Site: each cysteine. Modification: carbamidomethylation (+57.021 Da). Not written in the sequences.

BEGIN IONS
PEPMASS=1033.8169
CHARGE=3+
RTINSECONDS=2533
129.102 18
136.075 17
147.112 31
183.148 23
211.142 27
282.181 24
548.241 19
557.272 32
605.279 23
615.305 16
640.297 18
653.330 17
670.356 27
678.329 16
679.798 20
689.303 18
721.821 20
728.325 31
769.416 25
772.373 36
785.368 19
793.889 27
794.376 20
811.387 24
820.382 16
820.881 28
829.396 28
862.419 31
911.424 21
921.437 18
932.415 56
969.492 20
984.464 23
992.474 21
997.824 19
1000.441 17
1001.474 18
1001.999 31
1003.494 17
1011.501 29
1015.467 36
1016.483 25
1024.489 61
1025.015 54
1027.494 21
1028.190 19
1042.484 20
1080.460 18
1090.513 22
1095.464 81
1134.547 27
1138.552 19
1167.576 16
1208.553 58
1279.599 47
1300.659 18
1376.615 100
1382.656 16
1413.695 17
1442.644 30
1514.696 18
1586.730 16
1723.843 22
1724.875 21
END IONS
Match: MDSNLRDINESTPLAYALYCGHTACVK (probable)
Modifications: only the fixed ones; Formula: C131H207N37O44S3; Explained intensity: 48%; Observed mass: 3098.429 Da; Order not fixed by the main ion series: M1-D7, I8-T12, P13-L14, G21-V26
Peak annotations:
129.102  y1-H2O
136.075  imm. Y
147.112  y1
282.181  internal PLA
548.241  y9++
640.297  y11++
679.798  b12-H2O++
721.821  y12++
728.325  b13-H2O++
772.373  y7
785.368  b14-NH3++
793.889  b14++
820.382  b15-H2O++
820.881  b15-NH3++
829.396  b15++
862.419  y15++
932.415  y8
1095.464  y9
1134.547  y20++
1208.553  y10
1279.599  y11
1376.615  b12
1442.644  y12
1586.730  b14
1723.843  y15

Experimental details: Recorded for this sample: run type: standard. Fragmented using HCD. Source: synthetic peptides.